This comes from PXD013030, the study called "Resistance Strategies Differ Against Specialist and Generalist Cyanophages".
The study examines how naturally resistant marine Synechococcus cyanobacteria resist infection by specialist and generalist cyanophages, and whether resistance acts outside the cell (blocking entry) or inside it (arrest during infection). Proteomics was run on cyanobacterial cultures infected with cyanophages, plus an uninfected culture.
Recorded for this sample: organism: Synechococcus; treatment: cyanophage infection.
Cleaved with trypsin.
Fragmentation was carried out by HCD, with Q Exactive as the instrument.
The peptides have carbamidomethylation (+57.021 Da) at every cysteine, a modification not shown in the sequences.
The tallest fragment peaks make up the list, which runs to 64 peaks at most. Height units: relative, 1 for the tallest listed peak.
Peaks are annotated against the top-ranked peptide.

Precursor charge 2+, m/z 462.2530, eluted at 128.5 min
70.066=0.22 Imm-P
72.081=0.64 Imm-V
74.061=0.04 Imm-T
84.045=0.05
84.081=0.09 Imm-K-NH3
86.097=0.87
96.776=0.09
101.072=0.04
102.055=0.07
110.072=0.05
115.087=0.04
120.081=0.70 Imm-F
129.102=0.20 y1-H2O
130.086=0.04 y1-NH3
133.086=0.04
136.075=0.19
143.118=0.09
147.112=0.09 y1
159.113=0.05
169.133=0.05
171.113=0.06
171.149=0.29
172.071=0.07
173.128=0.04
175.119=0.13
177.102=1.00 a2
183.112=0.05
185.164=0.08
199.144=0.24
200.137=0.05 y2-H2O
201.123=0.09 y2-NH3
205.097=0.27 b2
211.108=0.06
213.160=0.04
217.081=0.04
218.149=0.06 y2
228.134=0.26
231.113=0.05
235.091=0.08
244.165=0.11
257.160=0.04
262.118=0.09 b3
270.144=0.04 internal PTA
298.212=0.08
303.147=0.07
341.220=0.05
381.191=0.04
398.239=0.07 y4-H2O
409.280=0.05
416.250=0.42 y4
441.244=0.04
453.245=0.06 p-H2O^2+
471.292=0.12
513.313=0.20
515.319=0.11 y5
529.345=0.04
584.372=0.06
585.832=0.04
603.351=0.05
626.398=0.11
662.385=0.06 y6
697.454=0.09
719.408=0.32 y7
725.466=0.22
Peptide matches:
- GFGFVPTAK (0.99)
Mods: none | Elemental formula: C45H66N10O11 | Calculated mass: 922.4913 Da | Precursor mass error: +0.2 ppm | Explained intensity: 51% | Bonds covered: 6 of 8 | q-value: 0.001 | Order not shown by the fragments: G1-F2, P6-T7